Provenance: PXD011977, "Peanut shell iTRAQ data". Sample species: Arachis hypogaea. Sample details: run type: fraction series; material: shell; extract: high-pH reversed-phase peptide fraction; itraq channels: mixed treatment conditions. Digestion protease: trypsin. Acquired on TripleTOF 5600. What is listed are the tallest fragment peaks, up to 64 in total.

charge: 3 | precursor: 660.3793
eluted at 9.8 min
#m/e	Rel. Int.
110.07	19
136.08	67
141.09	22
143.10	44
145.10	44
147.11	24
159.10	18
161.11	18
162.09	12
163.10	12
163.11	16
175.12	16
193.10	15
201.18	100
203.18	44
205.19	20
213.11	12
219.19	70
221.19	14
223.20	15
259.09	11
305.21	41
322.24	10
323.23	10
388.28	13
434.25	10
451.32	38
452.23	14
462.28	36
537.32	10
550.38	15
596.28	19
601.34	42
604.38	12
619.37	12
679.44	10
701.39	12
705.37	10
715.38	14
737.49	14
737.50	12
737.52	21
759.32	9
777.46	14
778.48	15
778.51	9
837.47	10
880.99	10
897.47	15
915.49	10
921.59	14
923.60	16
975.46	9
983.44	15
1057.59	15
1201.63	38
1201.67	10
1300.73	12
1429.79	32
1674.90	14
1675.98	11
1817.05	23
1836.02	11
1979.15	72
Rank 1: [iTRAQ8plex]-K[iTRAQ8plex]ADYDVEVK[iTRAQ8plex] - 0.99
PTMs: an iTRAQ 8-plex tag on the N-terminus, an iTRAQ 8-plex tag on K1 and an iTRAQ 8-plex tag on K9; Monoisotopic mass: 1978.1503 Da; Bonds covered: 6 of 8; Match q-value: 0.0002; Protein: MD-2-related lipid-recognition domain-containing protein (Ahy_A02g005736, A0A445E7M7); Position in protein: 34-42; Protein's organism: Arachis hypogaea; Measured neutral mass: 1978.116 Da
Fragment ions: 136.08: imm. Y; 451.32: y1; 462.28: b3^2; 550.38: y2; 601.34: b5^2; 715.38: b7^2; 737.52: b1; 778.51: y4; 1201.67: b5; 1300.73: b6; 1429.79: b7